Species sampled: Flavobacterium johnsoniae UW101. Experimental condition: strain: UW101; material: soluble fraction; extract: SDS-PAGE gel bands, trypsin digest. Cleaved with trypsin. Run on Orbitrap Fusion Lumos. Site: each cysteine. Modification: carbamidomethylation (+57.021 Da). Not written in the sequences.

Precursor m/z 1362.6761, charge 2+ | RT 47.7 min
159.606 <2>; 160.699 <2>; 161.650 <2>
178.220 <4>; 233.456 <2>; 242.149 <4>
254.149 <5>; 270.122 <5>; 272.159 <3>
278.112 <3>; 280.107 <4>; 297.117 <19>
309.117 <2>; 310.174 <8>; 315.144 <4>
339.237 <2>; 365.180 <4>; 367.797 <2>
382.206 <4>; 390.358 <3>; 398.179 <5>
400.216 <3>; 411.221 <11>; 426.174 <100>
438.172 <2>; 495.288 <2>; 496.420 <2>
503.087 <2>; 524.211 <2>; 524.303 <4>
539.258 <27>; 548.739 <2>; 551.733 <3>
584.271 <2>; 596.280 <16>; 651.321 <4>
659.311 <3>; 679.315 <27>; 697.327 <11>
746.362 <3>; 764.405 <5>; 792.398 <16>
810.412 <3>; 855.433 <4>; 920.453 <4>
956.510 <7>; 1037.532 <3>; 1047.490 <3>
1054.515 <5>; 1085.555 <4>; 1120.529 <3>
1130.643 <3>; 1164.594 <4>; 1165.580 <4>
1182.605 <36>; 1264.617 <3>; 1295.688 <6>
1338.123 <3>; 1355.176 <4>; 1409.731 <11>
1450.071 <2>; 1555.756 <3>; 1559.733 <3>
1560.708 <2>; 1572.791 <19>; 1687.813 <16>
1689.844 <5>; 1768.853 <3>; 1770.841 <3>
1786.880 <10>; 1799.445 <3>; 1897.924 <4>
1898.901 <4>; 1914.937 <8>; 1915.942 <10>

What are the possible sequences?
[Gln->pyro-Glu]-QWQLGTIQVDYNLPERFELTYK, probability 99%

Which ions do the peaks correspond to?
m/z 310.174: y_2
m/z 411.221: y_3
m/z 524.303: y_4
m/z 956.510: y_7
m/z 1085.555: y_8
m/z 1182.605: y_9
m/z 1295.688: y_10
m/z 1409.731: y_11
m/z 1572.791: y_12
m/z 1687.813: y_13
m/z 1786.880: y_14
m/z 1914.937: y_15
m/z 426.174: b_3
m/z 539.258: b_4
m/z 596.280: b_5
m/z 697.327: b_6
m/z 810.412: b_7
m/z 1037.532: b_9
m/z 1768.853: b_15
m/z 1164.594: y_9-18
m/z 1165.580: y_9-17
m/z 1555.756: y_12-17
m/z 1897.924: y_15-17
m/z 280.107: b_2-18
m/z 679.315: b_6-18
m/z 792.398: b_7-18
m/z 920.453: b_8-18
m/z 270.122: a_2
m/z 398.179: a_3
m/z 242.149: internal QL
m/z 254.149: internal LGT-18
m/z 272.159: internal LGT
m/z 278.112: internal YN
m/z 315.144: internal WQ
m/z 400.216: internal QLGT
m/z 659.311: internal PERFE
m/z 1915.942: y_15 M+1

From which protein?
Threonine--tRNA ligase (thrS, A5FP01), residues 482 to 503.

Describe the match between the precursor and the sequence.
Against the calculated m/z of 1362.6870, the error is -8.0 ppm.

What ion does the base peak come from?
The ion b_3 gives the peak at m/z 426.174; it corresponds to the first 3 residues (QWQ), charge 1+.